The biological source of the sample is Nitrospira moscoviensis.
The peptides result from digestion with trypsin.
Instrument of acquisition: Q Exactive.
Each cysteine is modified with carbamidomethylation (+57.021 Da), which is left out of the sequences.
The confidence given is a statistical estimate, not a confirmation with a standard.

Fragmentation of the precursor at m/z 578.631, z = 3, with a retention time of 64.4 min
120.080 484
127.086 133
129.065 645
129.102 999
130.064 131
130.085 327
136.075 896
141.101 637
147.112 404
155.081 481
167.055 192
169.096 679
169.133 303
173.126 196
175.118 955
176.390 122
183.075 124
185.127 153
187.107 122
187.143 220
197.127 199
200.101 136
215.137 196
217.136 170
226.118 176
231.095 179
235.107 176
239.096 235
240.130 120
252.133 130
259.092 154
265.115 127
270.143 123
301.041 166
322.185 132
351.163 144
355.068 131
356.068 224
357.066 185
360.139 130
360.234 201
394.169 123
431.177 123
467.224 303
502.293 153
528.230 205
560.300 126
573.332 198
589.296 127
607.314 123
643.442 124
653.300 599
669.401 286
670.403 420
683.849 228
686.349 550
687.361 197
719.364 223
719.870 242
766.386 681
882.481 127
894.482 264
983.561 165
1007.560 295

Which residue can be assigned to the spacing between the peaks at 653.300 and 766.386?
The difference is 113.086, which corresponds to leucine or isoleucine (L/I), residue mass 113.084.

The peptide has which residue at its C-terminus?
It is arginine (R).

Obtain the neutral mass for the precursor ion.
First m/z − 1.00728, then × 3: 1732.871 Da.

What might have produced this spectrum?
GAAPATEELKLWYER
How sure: very high, 99%

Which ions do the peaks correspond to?
* 129.065 = b2
* 136.075 = imm. Y
* 175.118 = y1
* 200.101 = b3
* 252.133 = int. PAT-H2O
* 270.143 = int. PAT
* 360.139 = int. TEE
* 431.177 = int. ATEE
* 467.224 = y3
* 528.230 = int. PATEE
* 560.300 = y8-NH3²⁺
* 653.300 = y4
* 683.849 = y10²⁺
* 719.364 = y11²⁺
* 719.870 = y11²⁺ iso1
* 766.386 = y5
* 894.482 = y6
* 1007.560 = y7

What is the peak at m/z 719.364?
Peak at m/z 719.364, assigned y11²⁺: the last 11 residues (ATEELKLWYER), charge 2+.

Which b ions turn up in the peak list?
b2 and b3.

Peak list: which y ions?
y1, y3, y4, y5, y6, y7, y10 and y11.

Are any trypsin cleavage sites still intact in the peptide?
Missed cleavage count: 1; located after K10.